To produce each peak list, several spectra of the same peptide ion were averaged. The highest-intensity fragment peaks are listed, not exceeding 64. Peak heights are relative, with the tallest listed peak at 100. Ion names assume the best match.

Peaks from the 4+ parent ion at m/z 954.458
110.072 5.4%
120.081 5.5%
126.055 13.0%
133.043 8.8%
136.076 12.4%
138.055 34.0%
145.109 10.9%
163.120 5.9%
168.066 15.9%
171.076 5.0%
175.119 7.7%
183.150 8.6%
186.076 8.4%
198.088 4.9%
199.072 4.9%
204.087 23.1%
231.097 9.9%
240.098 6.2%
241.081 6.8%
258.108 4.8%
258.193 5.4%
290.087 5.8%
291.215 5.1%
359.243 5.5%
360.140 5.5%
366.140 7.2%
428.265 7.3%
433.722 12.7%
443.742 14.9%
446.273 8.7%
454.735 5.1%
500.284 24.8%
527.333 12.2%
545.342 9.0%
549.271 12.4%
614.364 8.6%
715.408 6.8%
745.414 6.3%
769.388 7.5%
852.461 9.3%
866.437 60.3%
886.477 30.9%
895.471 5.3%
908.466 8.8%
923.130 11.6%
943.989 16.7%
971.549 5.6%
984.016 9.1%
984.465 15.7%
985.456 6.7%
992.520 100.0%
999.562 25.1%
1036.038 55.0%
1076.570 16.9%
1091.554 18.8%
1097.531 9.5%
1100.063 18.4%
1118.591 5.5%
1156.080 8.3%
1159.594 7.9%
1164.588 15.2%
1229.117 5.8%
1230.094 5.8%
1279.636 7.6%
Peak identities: 175.119 y1 +R; 769.388 y6; 866.437 y7 +P; 433.722 y7++; 1076.570 y9 +PI; 895.471 y15++; 943.989 y16++ +P; 992.520 y17++ +P; 1036.038 y18++ +S; 1100.063 y19++ +Q; 1164.588 y20++ +E; 1229.117 y21++ +E; 1279.636 y22++ +T; 258.193 b1 +[+144.1021]-I; 359.243 b2 +T; 446.273 b3 +S; 545.342 b4 +V; 984.465 b8; 1097.531 b9 +L; 984.016 y17-NH3++; 1091.554 y19-NH3++; 1156.080 y20-NH3++; 428.265 b3-H2O; 527.333 b4-H2O; 614.364 b5-H3PO4; 715.408 b6-H3PO4; 886.477 b8-H3PO4; 999.562 b9-H3PO4; 1159.594 b10-H3PO4; 231.097 internal TE; 240.098 internal EQ-H2O; 258.108 internal EQ; 360.140 internal TEE; 133.043 C(cam) immonium; 136.076 Y immonium; 145.109 cleaved tag; 985.456 b8 isotope
Match: [+144.1021]-ITSVS[+79.9663]TGNLC[+57.0215]TEEQSPPPRPEAYPIPTQTYTR
Estimated confidence: medium
Not ruled out: [+144.1021]-ITSVST[+79.9663]GNLC[+57.0215]TEEQSPPPRPEAYPIPTQTYTR - very low

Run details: Sampled organism(s): Mus musculus. How were the ions fragmented? By HCD.